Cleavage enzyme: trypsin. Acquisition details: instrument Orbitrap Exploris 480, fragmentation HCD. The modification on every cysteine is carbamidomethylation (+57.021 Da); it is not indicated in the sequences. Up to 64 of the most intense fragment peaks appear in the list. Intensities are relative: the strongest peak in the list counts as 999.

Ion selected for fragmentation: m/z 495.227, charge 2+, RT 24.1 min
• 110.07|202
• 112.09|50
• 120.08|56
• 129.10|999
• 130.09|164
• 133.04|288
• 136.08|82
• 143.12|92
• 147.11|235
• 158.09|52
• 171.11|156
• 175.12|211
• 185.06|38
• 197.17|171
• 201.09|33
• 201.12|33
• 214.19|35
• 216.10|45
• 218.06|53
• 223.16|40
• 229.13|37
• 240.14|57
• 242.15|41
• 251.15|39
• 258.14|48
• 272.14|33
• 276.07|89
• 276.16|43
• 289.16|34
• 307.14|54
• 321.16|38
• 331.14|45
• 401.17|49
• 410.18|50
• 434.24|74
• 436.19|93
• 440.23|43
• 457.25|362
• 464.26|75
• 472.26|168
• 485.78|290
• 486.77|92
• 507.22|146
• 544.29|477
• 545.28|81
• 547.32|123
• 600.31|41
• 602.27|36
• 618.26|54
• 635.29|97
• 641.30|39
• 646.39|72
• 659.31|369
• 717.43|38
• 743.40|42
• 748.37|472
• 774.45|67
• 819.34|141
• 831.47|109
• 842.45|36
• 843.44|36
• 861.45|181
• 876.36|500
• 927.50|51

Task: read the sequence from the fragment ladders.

The precursor sits at m/z 495.227 with charge 2+, so the neutral mass is 988.439 Da.

Reading from the C-terminal end, the y series starts at water plus a proton (19.018):
y1 175.12: +156.10 = R
y2 289.16: +114.04 = N
y4 457.25: +168.09 = possibly A + P
y5 544.29: +87.04 = S
y6 659.31: +115.02 = D
y7 819.34: +160.03 = C(+57.02)
y8 876.36: +57.02 = G
Taking the last y ion from MH+ leaves 113.09 = L/I

Start at 1.007 (a proton) and follow the b series from the N-terminus:
b2 171.11: +170.10 = possibly A + V, or G + L/I
b3 331.14: +160.03 = C(+57.02)

Together the steps give LGCDS[gap 168.09]NR, with each open stretch written as its mass. Mass does not tell L from I, so L stands for either.

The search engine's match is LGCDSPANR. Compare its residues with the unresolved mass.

168.09 = PA (calculated 168.090)
Peptide mass: 988.440 Da (calculated).

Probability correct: 0.99
Identified fragments: 112.09 (imm(R-17)); 133.04 (imm(C(cam))); 143.12 (a2); 158.09 (y1-17); 171.11 (b2); 175.12 (y1); 229.13 (y4(2+)); 272.14 (y2-17); 289.16 (y2); 321.16 (y6-18(2+)); 331.14 (b3); 401.17 (y7-18(2+)); 410.18 (y7(2+)); 440.23 (y4-17); 457.25 (y4); 544.29 (y5); 641.30 (y6-18); 659.31 (y6); 819.34 (y7); 876.36 (y8)
Looks chimeric with: KILQACEK (2+), giving 147.11 (y1); 276.16 (y2); 436.19 (y3); 507.22 (y4); 635.29 (y5); 748.37 (y6); 843.44 (b7); 861.45 (y7)